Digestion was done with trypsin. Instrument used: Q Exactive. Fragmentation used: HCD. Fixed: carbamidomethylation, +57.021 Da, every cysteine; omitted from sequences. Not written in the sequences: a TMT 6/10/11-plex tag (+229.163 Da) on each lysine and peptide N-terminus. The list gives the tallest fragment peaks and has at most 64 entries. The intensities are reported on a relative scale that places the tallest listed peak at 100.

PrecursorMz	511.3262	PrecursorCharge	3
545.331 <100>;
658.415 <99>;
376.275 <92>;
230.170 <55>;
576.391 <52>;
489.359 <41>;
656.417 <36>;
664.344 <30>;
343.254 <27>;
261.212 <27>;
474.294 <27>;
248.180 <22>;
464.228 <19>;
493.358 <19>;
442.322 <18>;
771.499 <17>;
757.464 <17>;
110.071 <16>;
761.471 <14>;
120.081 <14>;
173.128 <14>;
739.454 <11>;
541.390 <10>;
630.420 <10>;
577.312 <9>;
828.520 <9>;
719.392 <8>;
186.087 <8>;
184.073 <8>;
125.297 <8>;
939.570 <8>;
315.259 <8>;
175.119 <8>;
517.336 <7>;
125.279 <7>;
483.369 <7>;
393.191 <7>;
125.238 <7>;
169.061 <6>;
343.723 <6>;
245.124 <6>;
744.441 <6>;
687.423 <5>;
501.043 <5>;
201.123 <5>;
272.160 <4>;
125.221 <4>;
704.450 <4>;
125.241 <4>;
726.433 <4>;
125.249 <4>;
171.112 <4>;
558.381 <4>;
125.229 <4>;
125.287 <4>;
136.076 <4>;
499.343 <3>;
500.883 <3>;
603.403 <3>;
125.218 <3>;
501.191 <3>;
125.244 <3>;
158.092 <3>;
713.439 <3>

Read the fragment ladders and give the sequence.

The precursor appears at m/z 511.3262 with charge 3+; its neutral mass is 1530.957 Da.

y ladder from the C-terminus, baseline water + proton = 19.018:
y1 376.275: +357.257 = K(+229.16)
y2 489.359: +113.084 = L/I
y3 576.391: +87.032 = S
y4 704.450: +128.059 = Q
y5 761.471: +57.021 = G
From the last y ion up to MH+: 770.49 = a gap that this step does not resolve

From a start of one proton (1.007), the b ions read from the N-terminal end:
b1 343.254: +342.247 = L/I with the terminal +229.16
b2 474.294: +131.040 = M
b3 545.331: +71.037 = A
b4 658.415: +113.084 = L/I
b5 771.499: +113.084 = L/I
b6 828.520: +57.021 = G

The peptide in the match is LMALLGQSLK, at 1530.957 Da by calculation. Caveat: nothing in these steps tells L from I.

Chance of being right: 99%
Identified fragments: {"y1 +K": 376.275, "y2 +L": 489.359, "y3 +S": 576.391, "y4 +Q": 704.450, "y5 +G": 761.471, "b1 +L": 343.254, "b2 +M": 474.294, "b3 +A": 545.331, "b4 +L": 658.415, "b5 +L": 771.499, "b6 +G": 828.520, "y3-H2O": 558.381, "y4-NH3": 687.423, "y4-H2O++": 343.723, "y5-NH3": 744.441, "a1": 315.259, "a3": 517.336, "a4": 630.420, "int. GQ-CO": 158.092, "int. LG": 171.112, "int. SL-CO": 173.128, "int. GQ": 186.087, "int. SL": 201.123, "intact tag": 230.170}